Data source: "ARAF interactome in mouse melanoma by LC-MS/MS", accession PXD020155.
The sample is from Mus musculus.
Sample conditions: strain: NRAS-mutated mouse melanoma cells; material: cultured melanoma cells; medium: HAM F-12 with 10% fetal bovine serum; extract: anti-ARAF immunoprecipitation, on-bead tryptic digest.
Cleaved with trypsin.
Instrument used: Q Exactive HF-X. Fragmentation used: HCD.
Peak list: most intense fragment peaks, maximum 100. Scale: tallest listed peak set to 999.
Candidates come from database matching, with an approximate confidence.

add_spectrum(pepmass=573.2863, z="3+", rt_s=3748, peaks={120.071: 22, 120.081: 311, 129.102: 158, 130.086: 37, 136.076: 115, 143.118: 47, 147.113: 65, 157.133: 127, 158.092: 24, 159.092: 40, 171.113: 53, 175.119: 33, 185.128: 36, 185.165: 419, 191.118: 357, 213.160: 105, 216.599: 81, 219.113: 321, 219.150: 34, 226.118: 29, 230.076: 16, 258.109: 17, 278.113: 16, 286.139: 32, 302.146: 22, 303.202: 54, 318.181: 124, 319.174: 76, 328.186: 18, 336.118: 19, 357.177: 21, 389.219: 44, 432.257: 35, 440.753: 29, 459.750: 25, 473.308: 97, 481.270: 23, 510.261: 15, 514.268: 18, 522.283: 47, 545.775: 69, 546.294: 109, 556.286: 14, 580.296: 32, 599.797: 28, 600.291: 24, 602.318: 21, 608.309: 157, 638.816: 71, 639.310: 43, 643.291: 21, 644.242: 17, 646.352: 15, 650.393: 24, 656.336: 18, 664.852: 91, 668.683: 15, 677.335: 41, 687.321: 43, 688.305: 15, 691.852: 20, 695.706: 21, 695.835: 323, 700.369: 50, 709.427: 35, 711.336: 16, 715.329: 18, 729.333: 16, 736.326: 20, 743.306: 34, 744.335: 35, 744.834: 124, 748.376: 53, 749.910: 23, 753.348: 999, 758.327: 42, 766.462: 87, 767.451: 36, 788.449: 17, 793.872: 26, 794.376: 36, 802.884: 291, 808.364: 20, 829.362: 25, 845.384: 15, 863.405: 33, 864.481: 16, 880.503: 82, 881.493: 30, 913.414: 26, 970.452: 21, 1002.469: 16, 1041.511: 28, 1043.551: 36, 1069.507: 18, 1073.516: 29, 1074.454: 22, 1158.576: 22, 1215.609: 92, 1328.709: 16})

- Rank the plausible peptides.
  LVDNWARDAMNLSGR
Est. probability: 99%

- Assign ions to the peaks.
  753.348 = y13++ | 185.165 = a2 | 695.835 = y12++ | 802.884 = y14++ | 744.834 = y13-NH3++ | 546.294 = y5 | 213.160 = b2 | 319.174 = y3 | 638.816 = y11++ | 545.775 = y10++ | 748.376 = y7 | 687.321 = y12-NH3++ | 677.335 = y6 | 159.092 = imm W | 794.376 = y14-NH3++ | 432.257 = y4 | 175.119 = y1 | 863.405 = y8 | 1073.516 = y10-NH3 | 1041.511 = b9 | 793.872 = y14-H2O++ | 158.092 = y1-NH3 | 302.146 = y3-NH3 | 328.186 = b3 | 1002.469 = y9-NH3 | 230.076 = internal-DN | 510.261 = y9++

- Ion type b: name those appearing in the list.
  b2, b3 and b9.

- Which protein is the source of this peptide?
  Serine/threonine-protein kinase WNK1 (Wnk1, P83741), residues 2248 to 2262.